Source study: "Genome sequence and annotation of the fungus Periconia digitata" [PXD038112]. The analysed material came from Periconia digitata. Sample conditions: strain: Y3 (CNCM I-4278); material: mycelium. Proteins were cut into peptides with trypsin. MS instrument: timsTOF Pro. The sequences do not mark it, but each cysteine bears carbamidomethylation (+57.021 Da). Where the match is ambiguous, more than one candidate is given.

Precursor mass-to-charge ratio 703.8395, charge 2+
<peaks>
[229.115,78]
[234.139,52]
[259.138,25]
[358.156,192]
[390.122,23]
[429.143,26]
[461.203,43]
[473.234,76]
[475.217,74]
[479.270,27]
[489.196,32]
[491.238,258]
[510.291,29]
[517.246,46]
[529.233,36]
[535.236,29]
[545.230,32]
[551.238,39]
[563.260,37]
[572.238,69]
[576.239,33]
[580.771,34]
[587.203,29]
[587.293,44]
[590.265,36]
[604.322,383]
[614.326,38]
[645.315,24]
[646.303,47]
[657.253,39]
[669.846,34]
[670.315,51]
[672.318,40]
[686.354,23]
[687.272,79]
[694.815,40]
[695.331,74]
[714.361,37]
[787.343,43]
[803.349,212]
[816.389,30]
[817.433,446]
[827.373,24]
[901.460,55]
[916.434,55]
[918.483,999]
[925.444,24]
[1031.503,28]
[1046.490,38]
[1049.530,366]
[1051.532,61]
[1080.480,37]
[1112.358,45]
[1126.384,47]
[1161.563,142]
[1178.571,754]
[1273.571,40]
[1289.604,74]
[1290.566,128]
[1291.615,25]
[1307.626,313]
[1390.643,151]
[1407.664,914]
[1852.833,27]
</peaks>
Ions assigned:
- y2, 234.139
- y4, 491.238
- y5, 604.322
- y7, 817.433
- y8, 918.483
- y9, 1049.530
- y10, 1178.571
- b2, 229.115
- b3, 358.156
- b4, 489.196
- b7, 803.349
- b8, 916.434
- y4-H2O, 473.234
- y5-NH3, 587.293
- y6-NH3, 686.354
- y8-NH3, 901.460
- y9-H2O, 1031.503
- y10-H2O^2, 580.771
- y11-H2O, 1289.604
- y11-NH3, 1290.566
- b5-H2O, 572.238
- b6-NH3, 687.272
- a4, 461.203
- parent-NH3^2, 695.331
Possible sequences:
1. VEEMTNVIQESK - 99%
Molecular formula: C58H99N15O23S
Monoisotopic mass: 1405.6759 Da
Backbone bonds with an ion: 7 of 11
Source protein: 60S ribosomal protein L36 (PDIGIT_LOCUS14648, A0A9W4XWV0)
Protein's organism: Periconia digitata
Order not fixed by the main ion series: V1-E2, N6-V7, Q9-E10, S11-K12